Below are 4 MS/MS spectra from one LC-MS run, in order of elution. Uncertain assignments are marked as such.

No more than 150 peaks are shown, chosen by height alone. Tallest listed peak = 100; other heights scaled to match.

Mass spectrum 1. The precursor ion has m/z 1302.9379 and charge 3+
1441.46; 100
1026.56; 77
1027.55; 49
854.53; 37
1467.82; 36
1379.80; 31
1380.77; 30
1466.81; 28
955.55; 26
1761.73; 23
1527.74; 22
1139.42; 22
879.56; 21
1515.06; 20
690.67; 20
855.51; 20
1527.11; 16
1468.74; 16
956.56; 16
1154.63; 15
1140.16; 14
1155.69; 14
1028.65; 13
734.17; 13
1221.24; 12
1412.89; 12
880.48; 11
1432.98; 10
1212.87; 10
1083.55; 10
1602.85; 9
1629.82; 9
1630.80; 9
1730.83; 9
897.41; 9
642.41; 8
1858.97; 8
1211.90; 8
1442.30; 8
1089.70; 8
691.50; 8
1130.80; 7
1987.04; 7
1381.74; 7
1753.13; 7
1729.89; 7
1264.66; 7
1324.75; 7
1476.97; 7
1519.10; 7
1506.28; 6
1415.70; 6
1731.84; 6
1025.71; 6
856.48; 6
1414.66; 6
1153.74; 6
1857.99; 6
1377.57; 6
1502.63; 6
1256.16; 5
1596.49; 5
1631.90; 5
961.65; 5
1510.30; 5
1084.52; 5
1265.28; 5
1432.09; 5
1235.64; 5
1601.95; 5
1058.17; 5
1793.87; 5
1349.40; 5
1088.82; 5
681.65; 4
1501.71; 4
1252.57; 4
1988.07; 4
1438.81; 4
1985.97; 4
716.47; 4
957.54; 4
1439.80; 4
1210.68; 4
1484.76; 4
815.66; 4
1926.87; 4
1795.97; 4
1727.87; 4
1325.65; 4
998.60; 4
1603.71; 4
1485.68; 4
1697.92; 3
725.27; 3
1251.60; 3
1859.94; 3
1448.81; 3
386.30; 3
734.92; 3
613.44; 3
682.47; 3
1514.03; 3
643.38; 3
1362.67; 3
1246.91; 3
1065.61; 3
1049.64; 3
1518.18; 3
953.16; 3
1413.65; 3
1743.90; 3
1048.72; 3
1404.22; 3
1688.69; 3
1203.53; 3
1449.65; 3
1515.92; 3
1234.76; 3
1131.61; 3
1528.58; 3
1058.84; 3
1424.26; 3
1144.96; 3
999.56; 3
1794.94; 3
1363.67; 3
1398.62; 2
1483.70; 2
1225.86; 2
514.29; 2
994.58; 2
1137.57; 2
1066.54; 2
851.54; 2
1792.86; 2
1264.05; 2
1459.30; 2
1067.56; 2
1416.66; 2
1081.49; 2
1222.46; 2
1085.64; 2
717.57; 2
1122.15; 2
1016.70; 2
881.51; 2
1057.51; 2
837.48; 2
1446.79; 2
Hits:
1. (tmt)-SPSSQYFPSN(deam)NYQQQQYYSPQAQTPDQQPNR (prob. 20%)
2. (tmt)-SPSSQYFPSNN(deam)YQQQQYYSPQAQTPDQQPNR (prob. 20%)
3. (tmt)-SPSSQYFPSNNYQQQQ(deam)YYSPQAQTPDQQPNR (prob. 15%)
4. (tmt)-SPSSQYFPSNNYQ(deam)QQQYYSPQAQTPDQQPNR (prob. 15%)
Annotation for the first candidate:
386.30 → y3
514.29 → y4
642.41 → y5
643.38 → y5 13C
690.67 → y12²⁺
716.47 → b5
717.57 → b5 13C
734.17 → y13²⁺
837.48 → y7-NH3
854.53 → y7
855.51 → y7 13C
879.56 → b6
880.48 → b6 13C
897.41 → y15²⁺
955.55 → y8
956.56 → y8 13C
1026.56 → b7
1027.55 → b7 13C
1065.61 → y9-H2O
1066.54 → y9-H2O 13C
1083.55 → y9
1084.52 → y9 13C
1139.42 → b17²⁺
1154.63 → y10
1155.69 → y10 13C
1210.68 → b9
1221.24 → b18²⁺
1234.76 → y20²⁺
1379.80 → y12
1380.77 → y12 13C
1412.89 → b22²⁺
1441.46 → y24²⁺
1448.81 → y13-H2O
1449.65 → y13-H2O 13C
1466.81 → y13
1467.82 → b23-H2O²⁺
1515.06 → y25²⁺
1527.11 → b24²⁺
1596.49 → y26²⁺
1602.85 → b12
1603.71 → b12 13C
1629.82 → y14
1630.80 → y14 13C
1730.83 → b13
1731.84 → b13 13C
1761.73 → b28²⁺
1792.86 → y15
1795.97 → y30²⁺
1858.97 → b14
1859.94 → b14 13C
1987.04 → b15
1988.07 → b15 13C

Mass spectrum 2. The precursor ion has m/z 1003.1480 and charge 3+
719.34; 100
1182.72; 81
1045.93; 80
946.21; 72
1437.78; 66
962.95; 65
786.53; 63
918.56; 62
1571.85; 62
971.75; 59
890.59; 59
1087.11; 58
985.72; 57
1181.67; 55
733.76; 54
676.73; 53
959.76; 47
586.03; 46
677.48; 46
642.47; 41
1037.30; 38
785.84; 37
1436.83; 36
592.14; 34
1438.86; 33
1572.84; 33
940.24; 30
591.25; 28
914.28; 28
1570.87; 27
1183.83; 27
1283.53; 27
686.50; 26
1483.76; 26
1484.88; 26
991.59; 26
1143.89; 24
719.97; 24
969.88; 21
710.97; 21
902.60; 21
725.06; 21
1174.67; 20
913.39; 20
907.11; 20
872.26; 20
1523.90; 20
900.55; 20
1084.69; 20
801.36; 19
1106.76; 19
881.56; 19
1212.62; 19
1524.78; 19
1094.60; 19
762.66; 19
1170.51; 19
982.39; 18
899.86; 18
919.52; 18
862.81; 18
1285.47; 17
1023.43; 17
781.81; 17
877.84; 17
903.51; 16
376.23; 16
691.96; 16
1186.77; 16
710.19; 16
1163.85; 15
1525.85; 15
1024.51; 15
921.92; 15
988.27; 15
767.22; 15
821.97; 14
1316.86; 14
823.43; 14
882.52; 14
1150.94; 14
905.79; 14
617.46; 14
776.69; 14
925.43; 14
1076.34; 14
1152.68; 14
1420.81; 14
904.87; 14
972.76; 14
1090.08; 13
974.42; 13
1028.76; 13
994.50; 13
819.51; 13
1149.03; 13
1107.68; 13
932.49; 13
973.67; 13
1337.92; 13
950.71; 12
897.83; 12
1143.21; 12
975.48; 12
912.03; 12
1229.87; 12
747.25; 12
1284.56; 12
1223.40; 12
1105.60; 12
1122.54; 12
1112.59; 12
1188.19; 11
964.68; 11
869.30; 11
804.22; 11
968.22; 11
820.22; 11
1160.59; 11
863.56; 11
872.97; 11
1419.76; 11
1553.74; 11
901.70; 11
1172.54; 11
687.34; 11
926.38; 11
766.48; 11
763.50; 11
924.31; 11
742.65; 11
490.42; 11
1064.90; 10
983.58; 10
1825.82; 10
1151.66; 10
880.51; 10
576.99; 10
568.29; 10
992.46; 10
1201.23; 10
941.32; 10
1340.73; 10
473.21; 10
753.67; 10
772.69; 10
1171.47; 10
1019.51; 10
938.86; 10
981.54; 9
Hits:
1. (tmt)-NSNM(ox)SDEFISLSPGTPPSTLSSSSYR at M+1 (prob. 90%)
Mods: a TMT 6/10/11-plex tag on the N-terminus and oxidation on M4 | Cleavages seen: 9 of 25 | Order taken from the database: N1-E7, S10-L11, P13-T15, P17-S18, T19-L20, S21-R26
Annotation:
686.50 → y6
687.34 → y6 13C
719.34 → y14²⁺
762.66 → y15²⁺
862.81 → b14²⁺ or y17²⁺
900.55 → y8
901.70 → y8 13C
913.39 → b15²⁺
1023.43 → b7
1084.69 → y10
1170.51 → b8
1171.47 → b8 13C
1181.67 → y11
1283.53 → b9
1284.56 → b9 13C
1436.83 → y14
1483.76 → b11
1484.88 → b11 13C
1553.74 → b12-NH3
1570.87 → b12
1825.82 → b15

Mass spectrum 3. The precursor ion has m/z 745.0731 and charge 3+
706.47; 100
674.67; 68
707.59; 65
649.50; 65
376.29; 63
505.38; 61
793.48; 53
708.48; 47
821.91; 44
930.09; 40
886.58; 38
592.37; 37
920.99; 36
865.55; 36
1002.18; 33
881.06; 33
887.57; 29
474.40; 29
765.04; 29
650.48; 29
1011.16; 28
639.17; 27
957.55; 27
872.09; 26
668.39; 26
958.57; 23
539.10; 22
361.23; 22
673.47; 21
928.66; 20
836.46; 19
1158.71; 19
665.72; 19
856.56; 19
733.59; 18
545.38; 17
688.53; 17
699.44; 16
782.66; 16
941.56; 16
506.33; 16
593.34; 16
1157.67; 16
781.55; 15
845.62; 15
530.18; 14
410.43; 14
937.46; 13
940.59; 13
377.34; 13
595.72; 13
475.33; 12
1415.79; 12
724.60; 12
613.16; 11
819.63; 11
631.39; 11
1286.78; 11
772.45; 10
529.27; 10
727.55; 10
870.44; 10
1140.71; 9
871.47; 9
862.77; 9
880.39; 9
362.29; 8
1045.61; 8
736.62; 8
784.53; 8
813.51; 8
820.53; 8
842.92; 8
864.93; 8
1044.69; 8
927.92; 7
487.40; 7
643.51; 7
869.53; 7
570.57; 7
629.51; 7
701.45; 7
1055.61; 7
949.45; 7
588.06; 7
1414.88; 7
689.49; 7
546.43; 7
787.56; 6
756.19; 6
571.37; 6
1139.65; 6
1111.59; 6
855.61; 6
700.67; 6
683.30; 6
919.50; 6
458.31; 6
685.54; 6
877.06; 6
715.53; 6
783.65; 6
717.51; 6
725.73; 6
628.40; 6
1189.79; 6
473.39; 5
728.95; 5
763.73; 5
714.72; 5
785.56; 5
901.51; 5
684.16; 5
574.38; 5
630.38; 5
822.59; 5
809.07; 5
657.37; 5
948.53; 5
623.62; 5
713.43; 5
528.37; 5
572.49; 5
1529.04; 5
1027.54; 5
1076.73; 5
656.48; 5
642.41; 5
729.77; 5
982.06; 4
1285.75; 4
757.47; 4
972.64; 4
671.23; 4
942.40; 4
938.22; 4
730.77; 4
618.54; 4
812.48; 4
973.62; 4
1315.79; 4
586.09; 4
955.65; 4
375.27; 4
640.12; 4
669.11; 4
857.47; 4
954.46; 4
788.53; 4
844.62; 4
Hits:
1. NVFIAQNVASLQELGGSEK(tmt) (prob. 99%)
Mods: a TMT 6/10/11-plex tag on K19 | Cleavages seen: 16 of 18 | Order taken from the database: N1-F3
Annotation:
361.23 → b3
376.29 → y1
377.34 → y1 13C
410.43 → y6²⁺
474.40 → b4
475.33 → b4 13C
487.40 → y2-H2O
505.38 → y2
506.33 → y2 13C
528.37 → b5-NH3
539.10 → y8²⁺
545.38 → b5
546.43 → b5 13C
574.38 → y3-H2O
592.37 → y3
593.34 → y3 13C
595.72 → y9²⁺
631.39 → y4-H2O
639.17 → y10²⁺
649.50 → y4
650.48 → y4 13C
673.47 → b6
674.67 → y11²⁺
706.47 → y5
787.56 → b7
788.53 → b7 13C
819.63 → y6
821.91 → b16²⁺
869.53 → b8-NH3
880.39 → y15²⁺
886.58 → b8
948.53 → y7
957.55 → b9
1044.69 → b10
1076.73 → y8
1139.65 → b11-H2O
1157.67 → b11
1189.79 → y9
1285.75 → b12
1414.88 → b13

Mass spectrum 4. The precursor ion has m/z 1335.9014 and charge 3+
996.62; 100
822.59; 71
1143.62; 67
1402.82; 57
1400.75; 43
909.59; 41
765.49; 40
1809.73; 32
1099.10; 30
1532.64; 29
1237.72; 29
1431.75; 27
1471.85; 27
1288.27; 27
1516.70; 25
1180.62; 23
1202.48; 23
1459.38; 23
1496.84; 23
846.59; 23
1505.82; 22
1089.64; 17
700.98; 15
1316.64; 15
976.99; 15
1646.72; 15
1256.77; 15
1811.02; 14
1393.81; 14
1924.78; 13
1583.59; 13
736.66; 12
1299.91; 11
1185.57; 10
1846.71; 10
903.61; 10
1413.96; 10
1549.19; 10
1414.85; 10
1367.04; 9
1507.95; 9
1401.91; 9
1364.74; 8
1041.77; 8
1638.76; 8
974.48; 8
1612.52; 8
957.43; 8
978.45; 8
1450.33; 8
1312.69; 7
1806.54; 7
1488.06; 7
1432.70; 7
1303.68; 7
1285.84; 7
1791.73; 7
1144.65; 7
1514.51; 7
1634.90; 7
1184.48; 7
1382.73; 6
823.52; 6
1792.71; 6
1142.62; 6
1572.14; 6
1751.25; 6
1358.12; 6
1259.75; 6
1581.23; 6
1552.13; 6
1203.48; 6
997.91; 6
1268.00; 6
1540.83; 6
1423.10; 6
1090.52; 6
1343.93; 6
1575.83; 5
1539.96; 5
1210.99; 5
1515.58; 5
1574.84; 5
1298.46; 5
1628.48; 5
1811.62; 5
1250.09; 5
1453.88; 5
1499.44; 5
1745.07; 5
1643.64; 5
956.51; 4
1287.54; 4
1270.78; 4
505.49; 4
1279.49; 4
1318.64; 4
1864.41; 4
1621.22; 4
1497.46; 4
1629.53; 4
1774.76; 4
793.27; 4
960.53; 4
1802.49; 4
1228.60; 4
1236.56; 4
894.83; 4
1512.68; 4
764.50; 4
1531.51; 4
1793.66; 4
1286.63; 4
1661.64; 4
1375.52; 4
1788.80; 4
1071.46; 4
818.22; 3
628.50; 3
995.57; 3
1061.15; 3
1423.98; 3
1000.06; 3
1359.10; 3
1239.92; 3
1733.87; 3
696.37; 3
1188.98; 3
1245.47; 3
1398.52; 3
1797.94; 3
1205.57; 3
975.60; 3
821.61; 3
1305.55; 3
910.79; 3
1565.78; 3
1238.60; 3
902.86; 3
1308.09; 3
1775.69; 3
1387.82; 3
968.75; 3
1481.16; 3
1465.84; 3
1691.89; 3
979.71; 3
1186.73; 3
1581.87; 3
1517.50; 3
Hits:
1. NQAADDDDEDLNDTNYDEFNGYAGSLFSSGPYEK(tmt) (prob. 99%)
Mods: a TMT 6/10/11-plex tag on K34 | Cleavages seen: 24 of 33 | Order taken from the database: N1-A3, A4-D7, D8-E9, G24-S25, P31-Y32, E33-K34
Annotation:
505.49 → y2
700.98 → y11²⁺
736.66 → y12²⁺
765.49 → y4
822.59 → y5
823.52 → y5 13C
846.59 → y14²⁺
903.61 → y15²⁺
909.59 → y6
957.43 → b9-NH3
974.48 → b9
975.60 → b9 13C
976.99 → y16²⁺
996.62 → y7
1041.77 → y17²⁺
1071.46 → b10-H2O
1099.10 → y18²⁺
1143.62 → y8
1144.65 → y8 13C
1180.62 → y19²⁺
1184.48 → b11-H2O
1185.57 → b11-NH3
1186.73 → b11-NH3 13C
1202.48 → b11
1203.48 → b11 13C
1237.72 → y20²⁺
1256.77 → y9
1288.27 → y21²⁺
1316.64 → b12
1393.81 → y23-H2O²⁺
1400.75 → y11
1401.91 → y11 13C
1402.82 → y23²⁺
1431.75 → b13
1432.70 → b13 13C
1453.88 → y12-H2O
1459.38 → y24²⁺
1471.85 → y12
1496.84 → b27-H2O²⁺
1505.82 → b27²⁺
1507.95 → y25-H2O²⁺
1516.70 → y25²⁺
1532.64 → b14
1549.19 → b28²⁺
1634.90 → y13
1638.76 → y27²⁺
1646.72 → b15
1691.89 → y14
1791.73 → b16-H2O
1809.73 → b16
1846.71 → y31²⁺
1924.78 → b17

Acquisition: Derived from Homo sapiens. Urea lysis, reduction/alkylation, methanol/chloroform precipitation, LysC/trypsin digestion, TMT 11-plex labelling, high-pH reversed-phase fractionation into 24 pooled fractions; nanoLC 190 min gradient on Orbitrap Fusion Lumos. Conditions of this sample: run type: fraction series; strain: Jurkat; material: cells; health: T-cell acute lymphoblastic leukemia cell line; time: 4 hours; tmt channels: vehicle (DMSO) x3, ALV1 1 µM, ALV2 1 µM; fraction: 20. The digest was prepared with trypsin. The instrument in this experiment was Orbitrap Fusion Lumos; ions were fragmented by CID. Expect fragment mass errors of up to 0.5 m/z.